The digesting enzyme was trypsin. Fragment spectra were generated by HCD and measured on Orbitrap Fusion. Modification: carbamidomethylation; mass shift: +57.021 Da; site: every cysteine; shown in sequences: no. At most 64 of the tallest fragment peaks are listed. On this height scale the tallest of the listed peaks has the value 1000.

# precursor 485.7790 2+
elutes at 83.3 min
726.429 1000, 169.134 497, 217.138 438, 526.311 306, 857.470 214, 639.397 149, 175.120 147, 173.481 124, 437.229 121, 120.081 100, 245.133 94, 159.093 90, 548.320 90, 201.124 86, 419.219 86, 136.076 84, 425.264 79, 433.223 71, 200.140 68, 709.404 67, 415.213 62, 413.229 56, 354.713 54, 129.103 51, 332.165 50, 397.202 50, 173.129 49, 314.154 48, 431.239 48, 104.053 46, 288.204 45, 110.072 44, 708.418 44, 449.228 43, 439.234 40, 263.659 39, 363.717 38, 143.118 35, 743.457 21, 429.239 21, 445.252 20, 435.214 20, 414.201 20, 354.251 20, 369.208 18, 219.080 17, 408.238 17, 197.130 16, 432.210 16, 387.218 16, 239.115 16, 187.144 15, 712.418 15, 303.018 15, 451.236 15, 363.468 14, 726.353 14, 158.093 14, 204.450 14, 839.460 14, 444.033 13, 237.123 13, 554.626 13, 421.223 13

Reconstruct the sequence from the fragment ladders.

Charge 2+ and m/z 485.7790 put the neutral mass of the precursor at 969.543 Da.

y ions: C-terminus first, starting mass water plus a proton (19.018):
y1 175.120: +156.102 = R
y2 288.204: +113.084 = L/I
y3 425.264: +137.060 = H
y4 526.311: +101.047 = T
y5 639.397: +113.086 = L/I
y6 726.429: +87.032 = S
y7 857.470: +131.041 = M
Delta (MH+ - last y): 113.08 = L/I

b series, read from the N-terminus, beginning at a proton (1.007):
b2 245.133: +244.126 = maybe F + P, or L/I + M; order not shown
b3 332.165: +87.032 = S
b4 445.252: +113.087 = L/I

The matching sequence is LMSITHIR, which has a calculated mass of 969.543 Da. The steps do not tell L from I, so the letters chosen there are not shown by the ladders.

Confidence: 0.99
Peaks accounted for:
104.053	imm M
110.072	imm H
158.093	y1-17
173.129	int SI-28
175.120	y1
201.124	int SI
217.138	a2
219.080	int MS
239.115	int TH
245.133	b2
263.659	y4(2+)
288.204	y2
314.154	b3-18
332.165	b3
354.713	y6-18(2+)
363.717	y6(2+)
408.238	y3-17
425.264	y3
429.239	y7(2+)
439.234	int SITH
445.252	b4
526.311	y4
639.397	y5
708.418	y6-18
709.404	y6-17
726.429	y6
839.460	y7-18
857.470	y7